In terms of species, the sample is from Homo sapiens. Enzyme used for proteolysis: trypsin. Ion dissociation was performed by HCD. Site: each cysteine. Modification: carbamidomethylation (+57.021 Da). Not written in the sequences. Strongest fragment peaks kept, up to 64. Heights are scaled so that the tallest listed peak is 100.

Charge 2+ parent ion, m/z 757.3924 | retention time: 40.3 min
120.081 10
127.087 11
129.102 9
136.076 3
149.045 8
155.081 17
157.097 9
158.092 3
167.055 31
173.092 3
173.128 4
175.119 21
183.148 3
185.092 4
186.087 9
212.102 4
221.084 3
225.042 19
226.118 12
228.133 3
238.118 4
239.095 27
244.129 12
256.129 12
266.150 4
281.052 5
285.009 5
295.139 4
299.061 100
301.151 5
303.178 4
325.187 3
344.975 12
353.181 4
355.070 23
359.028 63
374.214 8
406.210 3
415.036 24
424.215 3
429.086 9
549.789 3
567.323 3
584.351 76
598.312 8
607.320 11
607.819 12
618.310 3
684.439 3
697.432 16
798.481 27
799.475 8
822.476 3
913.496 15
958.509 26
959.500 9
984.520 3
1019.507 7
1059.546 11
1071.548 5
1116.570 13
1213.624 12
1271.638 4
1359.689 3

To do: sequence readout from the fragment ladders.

Precursor neutral mass is 1512.770 Da (m/z 757.3924, charge state 2+).

Beginning at water plus a proton (19.018), read the y ions from the C-terminus:
y1 175.119: +156.101 = R
y2 303.178: +128.059 = Q
y3 374.214: +71.036 = A
y5 584.351: +210.137 = perhaps L/I + P (order unknown)
y6 697.432: +113.081 = L/I
y7 798.481: +101.049 = T
y8 958.509: +160.028 = C(+57.02)
y9 1059.546: +101.037 = T
y10 1116.570: +57.024 = G
y11 1213.624: +97.054 = P
Gap between the last y ion and the whole peptide (MH+): 300.15 = a gap, not read here

For the b series, read from the N-terminus and start from a proton (1.007):
b2 244.129: +243.122 = perhaps D + K, or R + S (order unknown)
b3 301.151: +57.022 = G

What the steps support is <gap 243.122>GPGTCTL<gap 210.137>AQR; they leave the rest open. L = Leu or Ile.

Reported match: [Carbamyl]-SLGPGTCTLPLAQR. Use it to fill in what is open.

243.122: [Carbamyl]-SL, 243.122 by calculation
210.137: PL, 210.137 by calculation
Peptide mass: 1512.772 Da (calculated).

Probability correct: 99%
Ion assignments:
mz,ion
158.092,y1-NH3
175.119,y1
212.102,int. GPG
226.118,b2-H2O
238.118,int. PGT-H2O
244.129,b2
256.129,int. PGT
301.151,b3
303.178,y2
325.187,int. LGPG
374.214,y3
549.789,y10-H2O++
567.323,y5-NH3
584.351,y5
598.312,y11-H2O++
607.320,y11++
607.819,y11++ isotope
697.432,y6
798.481,y7
958.509,y8
1059.546,y9
1116.570,y10
1213.624,y11